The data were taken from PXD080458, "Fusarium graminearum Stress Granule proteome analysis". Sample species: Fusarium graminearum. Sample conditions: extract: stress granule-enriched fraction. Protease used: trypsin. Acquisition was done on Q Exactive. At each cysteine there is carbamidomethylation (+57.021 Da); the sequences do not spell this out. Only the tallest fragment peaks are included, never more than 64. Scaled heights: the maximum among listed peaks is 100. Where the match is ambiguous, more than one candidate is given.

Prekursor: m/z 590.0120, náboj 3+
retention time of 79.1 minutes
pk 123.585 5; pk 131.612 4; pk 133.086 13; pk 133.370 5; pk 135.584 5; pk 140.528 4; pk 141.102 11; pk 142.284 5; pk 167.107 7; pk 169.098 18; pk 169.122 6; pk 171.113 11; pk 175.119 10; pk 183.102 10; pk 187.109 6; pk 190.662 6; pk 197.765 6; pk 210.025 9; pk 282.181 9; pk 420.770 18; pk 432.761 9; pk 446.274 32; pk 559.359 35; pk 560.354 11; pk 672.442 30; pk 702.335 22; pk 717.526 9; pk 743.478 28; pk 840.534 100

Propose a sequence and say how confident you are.
VALSTDDLLPALLSALR
Certainty: 99%

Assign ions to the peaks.
  141.102 int. PA-CO
  169.098 int. PA
  171.113 b2
  175.119 y1
  282.181 int. LPA
  420.770 y8 2+
  446.274 y4
  559.359 y5
  672.442 y6
  702.335 b7
  743.478 y7
  840.534 y8

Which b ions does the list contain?
b2 and b7.

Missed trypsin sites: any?
It has none.